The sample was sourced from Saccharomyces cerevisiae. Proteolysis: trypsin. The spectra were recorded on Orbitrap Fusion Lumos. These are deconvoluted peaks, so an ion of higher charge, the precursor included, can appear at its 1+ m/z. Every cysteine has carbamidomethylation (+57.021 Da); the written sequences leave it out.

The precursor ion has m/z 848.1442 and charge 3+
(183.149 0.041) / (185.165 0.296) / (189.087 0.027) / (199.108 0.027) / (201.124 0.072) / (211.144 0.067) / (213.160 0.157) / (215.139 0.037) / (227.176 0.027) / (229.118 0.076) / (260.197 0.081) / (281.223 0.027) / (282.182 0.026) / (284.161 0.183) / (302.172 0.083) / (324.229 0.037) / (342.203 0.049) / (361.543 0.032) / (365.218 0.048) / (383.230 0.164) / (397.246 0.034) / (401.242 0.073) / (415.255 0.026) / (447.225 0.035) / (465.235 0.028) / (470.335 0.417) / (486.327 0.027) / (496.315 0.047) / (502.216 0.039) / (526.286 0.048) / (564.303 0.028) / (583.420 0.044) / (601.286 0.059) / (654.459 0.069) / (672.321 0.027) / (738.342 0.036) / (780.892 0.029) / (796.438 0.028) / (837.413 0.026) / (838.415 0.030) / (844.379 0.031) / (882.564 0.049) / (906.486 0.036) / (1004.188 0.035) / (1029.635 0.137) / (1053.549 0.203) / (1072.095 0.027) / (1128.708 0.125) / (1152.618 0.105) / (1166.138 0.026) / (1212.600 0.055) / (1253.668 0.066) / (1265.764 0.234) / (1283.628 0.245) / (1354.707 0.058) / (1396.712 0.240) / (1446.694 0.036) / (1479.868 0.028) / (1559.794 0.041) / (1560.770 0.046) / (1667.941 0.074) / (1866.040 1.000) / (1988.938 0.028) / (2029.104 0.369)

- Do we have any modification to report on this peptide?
  Nope.

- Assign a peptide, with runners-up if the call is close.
    IVSTLYPTSTDVHVFEVALPLIK | 99%

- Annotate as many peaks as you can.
  183.15 is internal-LP-CO | 185.17 is a2 | 189.09 is internal-ST | 199.11 is internal-PT | 201.12 is internal-EV-CO | 211.14 is internal-LP | 213.16 is b2 | 215.14 is internal-TL | 227.18 is internal-LI | 229.12 is internal-EV | 260.20 is y2 | 282.18 is b3-H2O | 284.16 is internal-STL-H2O | 302.17 is internal-STL | 324.23 is internal-LPL | 383.23 is b4-H2O | 401.24 is b4 | 447.23 is internal-FEVA | 465.24 is internal-STLY | 470.34 is y4 | 496.32 is b5-H2O | 502.22 is internal-PTSTD | 583.42 is y5 | 601.29 is internal-PTSTDV | 654.46 is y6 | 882.56 is y8 | 1029.64 is y9 | 1128.71 is y10 | 1265.76 is y11 | 1396.71 is b13-H2O | 1479.87 is y13 | 1667.94 is y15 | 1866.04 is y17 | 2029.10 is y18

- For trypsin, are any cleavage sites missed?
  There are none.